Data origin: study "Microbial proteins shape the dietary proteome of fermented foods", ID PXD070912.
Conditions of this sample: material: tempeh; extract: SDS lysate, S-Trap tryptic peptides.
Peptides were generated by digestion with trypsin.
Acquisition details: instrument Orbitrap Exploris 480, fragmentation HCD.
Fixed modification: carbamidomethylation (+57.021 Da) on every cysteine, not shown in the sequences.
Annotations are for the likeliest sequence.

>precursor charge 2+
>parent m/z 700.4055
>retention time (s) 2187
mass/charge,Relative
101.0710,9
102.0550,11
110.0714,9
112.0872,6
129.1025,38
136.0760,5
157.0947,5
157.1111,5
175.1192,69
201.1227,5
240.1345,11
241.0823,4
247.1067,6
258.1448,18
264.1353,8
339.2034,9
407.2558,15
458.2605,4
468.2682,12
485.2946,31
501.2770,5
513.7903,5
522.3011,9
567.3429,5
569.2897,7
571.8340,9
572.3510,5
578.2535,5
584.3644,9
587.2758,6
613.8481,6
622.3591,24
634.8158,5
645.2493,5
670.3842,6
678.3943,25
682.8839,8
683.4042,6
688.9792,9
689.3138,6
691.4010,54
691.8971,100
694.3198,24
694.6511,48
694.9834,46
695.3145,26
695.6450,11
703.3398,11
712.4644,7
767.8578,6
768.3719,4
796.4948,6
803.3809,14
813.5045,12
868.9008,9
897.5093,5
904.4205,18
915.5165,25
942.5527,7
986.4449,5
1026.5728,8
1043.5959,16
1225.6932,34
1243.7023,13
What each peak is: y1 (175.12) | y4 (485.29) | y5 (584.36) | y6 (712.46) | y7 (813.50) | y7++ (407.26) | y8 (942.55) | y9 (1043.60) | y9++ (522.30) | y10++ (571.83) | y11 (1243.70) | y11++ (622.36) | b2 (157.09) | b3 (258.14) | b5 (458.26) | b9 (915.52) | b12 (1225.69) | y4-NH3 (468.27) | y5-NH3 (567.34) | y9-NH3 (1026.57) | y9-NH3++ (513.79) | y11-NH3++ (613.85) | b3-H2O (240.13) | b4-H2O (339.20) | b6-H2O (569.29) | b9-H2O (897.51) | a2 (129.10) | p-H2O++ (691.40) | p-NH3++ (691.90) | int(VT) (201.12) | immonium E (102.06) | immonium R-NH3 (112.09)
Top hit: GVTVTETKVPGRR
Est. probability: 0.99
Elemental formula: C59H106N20O19
Calculated monoisotopic mass: 1398.7943 Da
Error: +1.5 ppm
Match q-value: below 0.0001
Residues whose order the peaks leave open: G1-V2, P10-R12